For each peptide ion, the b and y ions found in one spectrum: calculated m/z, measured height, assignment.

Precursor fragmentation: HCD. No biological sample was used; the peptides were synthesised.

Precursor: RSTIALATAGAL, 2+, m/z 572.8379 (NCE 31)
132.10	666	y1
203.14	523	y2
260.16	190	y3
321.70	190	b6++
331.20	143	y4
357.22	428	b7++
407.74	951	b8++
432.25	95	y5
443.26	285	b9++
458.27	95	b4
471.77	809	b10++
529.31	285	b5
642.39	761	b6
713.43	999	b7
814.48	476	b8
885.52	476	b9
942.54	999	b10
1013.57	476	b11

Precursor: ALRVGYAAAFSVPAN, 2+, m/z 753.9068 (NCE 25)
133.06	20	y1
204.10	30	y2
301.15	999	y3
400.22	30	y4
437.25	30	b9++
510.78	20	b10++
554.30	30	b11++
652.36	10	b13++
802.46	20	b8
873.49	40	b9
1020.56	40	b10
1107.59	40	b11
1206.66	579	b12

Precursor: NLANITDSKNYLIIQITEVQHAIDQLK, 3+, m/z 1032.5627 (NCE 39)
147.11	253	y1
228.13	999	b2
260.20	160	y2
299.17	586	b3
388.26	93	y3
412.73	40	y7++
413.21	266	b4
503.28	173	y4
526.30	200	b5
616.37	200	y5
617.81	53	b11++
641.34	40	y11++
687.40	266	y6
742.37	40	b7
824.46	373	y7
952.52	80	y8
1051.59	120	y9
1071.54	107	b10
1180.63	80	y10
1234.61	120	b11
1281.68	160	y11
1347.69	93	b12
1394.76	107	y12
1522.82	53	y13
1635.91	80	y14
1748.99	40	y15

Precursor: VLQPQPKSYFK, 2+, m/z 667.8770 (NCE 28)
147.11	60	y1
213.16	160	b2
294.18	40	y2
341.22	170	b3
457.24	20	y3
497.77	190	y8++
544.28	40	y4
561.80	50	y9++
618.34	60	y10++
769.42	270	y6
897.48	20	y7
994.54	999	y8
1041.57	20	b9
1122.59	30	y9
1188.64	20	b10

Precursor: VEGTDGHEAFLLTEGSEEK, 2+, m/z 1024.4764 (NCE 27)
147.11	180	y1
229.12	170	b2
276.16	440	y2
549.25	340	y5
678.29	320	y6
696.29	569	b7
745.36	220	y13++
773.87	230	y14++
779.34	659	y7
825.34	549	b8
881.91	210	y16++
892.43	509	y8
896.37	500	b9
910.42	999	y17++
974.94	250	y18++
1005.51	549	y9
1043.44	440	b10
1152.58	549	y10
1156.53	509	b11
1223.62	639	y11
1269.61	470	b12
1352.66	809	y12

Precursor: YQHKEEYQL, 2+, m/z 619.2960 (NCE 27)
132.10	100	y1
260.16	230	y2
292.13	699	b2
408.19	130	b6++
423.22	70	y3
429.19	320	b3
473.74	380	y7++
489.72	360	b7++
537.76	70	y8++
553.75	989	b8++
557.28	100	b4
681.31	30	y5
686.33	120	b5
809.40	280	y6
815.37	579	b6
946.46	999	y7
978.43	490	b7
1074.52	20	y8
1106.49	100	b8

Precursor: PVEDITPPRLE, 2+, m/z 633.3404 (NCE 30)
148.06	110	y1
197.13	470	b2
261.14	20	y2
306.18	20	y5++
326.17	320	b3
417.25	30	y3
441.20	529	b4
503.27	20	b9++
514.30	70	y4
554.28	190	b5
559.81	30	b10++
611.35	999	y5
655.33	150	b6
712.40	749	y6
825.48	250	y7
940.51	370	y8
1069.55	739	y9
1168.62	130	y10

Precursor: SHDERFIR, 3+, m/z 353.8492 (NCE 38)
175.12	999	y1
225.10	440	b2
235.09	60	b4++
288.20	370	y2
296.19	260	y4++
340.13	80	b3
360.71	909	y5++
418.22	450	y6++
435.27	729	y3

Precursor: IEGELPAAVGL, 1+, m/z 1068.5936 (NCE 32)
132.10	14	y1
189.12	55	y2
243.13	342	b2
288.19	55	y3
300.16	383	b3
359.23	82	y4
429.20	616	b4
430.27	27	y5
527.32	999	y6
542.28	123	b5
639.33	41	b6
640.40	55	y7
710.37	68	b7
781.41	192	b8
880.48	68	b9
937.50	27	b10

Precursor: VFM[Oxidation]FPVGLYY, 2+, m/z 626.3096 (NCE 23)
182.08	589	y1
345.14	679	y2
394.18	100	b3
541.25	120	b4
711.37	110	y6
737.37	70	b6
794.39	220	b7
907.47	999	b8
1070.54	290	b9

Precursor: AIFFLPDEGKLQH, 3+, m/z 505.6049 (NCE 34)
156.08	260	y1
185.13	340	b2
284.14	40	y2
332.20	50	b3
356.19	20	y6++
397.22	70	y3
413.71	30	y7++
462.23	999	y8++
479.27	10	b4
518.77	340	y9++
525.31	20	y4
582.34	110	y5
592.31	10	y10++
665.84	20	y11++
711.38	120	y6
826.41	130	y7
923.46	569	y8
1036.54	90	y9

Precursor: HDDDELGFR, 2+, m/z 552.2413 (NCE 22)
175.12	110	y1
253.09	789	b2
322.19	30	y2
368.12	170	b3
379.21	110	y3
483.15	330	b4
492.29	240	y4
612.19	230	b5
621.34	350	y5
725.27	90	b6
736.36	170	y6
782.30	70	b7
851.39	689	y7
929.36	70	b8
966.42	999	y8

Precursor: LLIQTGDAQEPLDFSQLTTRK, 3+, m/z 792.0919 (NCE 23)
227.18	589	b2
340.26	128	b3
468.32	102	b4
569.37	77	b5
653.36	102	y11++
717.88	77	y12++
781.91	77	y13++
817.43	179	y14++
874.94	102	y15++
903.46	640	y16++
953.98	999	y17++
980.55	51	y8
1018.01	563	y18++
1074.55	410	y19++
1095.58	26	y9
1305.72	77	y11